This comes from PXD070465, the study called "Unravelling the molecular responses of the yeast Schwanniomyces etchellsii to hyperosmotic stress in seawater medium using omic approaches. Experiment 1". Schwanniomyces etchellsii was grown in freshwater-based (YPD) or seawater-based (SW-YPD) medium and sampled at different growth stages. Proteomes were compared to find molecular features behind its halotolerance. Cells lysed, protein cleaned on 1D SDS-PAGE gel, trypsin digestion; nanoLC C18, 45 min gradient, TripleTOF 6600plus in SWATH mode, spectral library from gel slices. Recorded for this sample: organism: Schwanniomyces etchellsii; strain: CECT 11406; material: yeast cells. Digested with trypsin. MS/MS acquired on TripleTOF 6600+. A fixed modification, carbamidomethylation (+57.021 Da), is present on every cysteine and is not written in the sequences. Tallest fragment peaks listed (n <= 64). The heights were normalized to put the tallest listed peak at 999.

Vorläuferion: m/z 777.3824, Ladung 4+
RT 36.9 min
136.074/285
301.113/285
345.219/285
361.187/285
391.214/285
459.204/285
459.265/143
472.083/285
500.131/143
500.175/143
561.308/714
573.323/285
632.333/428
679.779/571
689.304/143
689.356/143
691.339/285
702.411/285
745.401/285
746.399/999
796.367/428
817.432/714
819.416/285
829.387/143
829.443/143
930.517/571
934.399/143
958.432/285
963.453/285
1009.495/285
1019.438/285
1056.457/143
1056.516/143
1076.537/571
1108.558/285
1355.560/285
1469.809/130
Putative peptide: FQDKDTEVLFASTDSEYSLLAWTNVAR
Match probability: 0.90
Theoretical neutral mass: 3105.4931 Da
Bond coverage: 8 of 26
Observed mass: 3105.500 Da
Residues whose order the peaks leave open: F1-V8, F10-S12, T13-L19, W22-T23, V25-R27
Fragment annotation:
y3: 345.219
y4: 459.265
y6: 746.399
y7: 817.432
y8: 930.517
b8: 963.453
b9: 1076.537
b12 2+: 691.339
Imm-Y: 136.074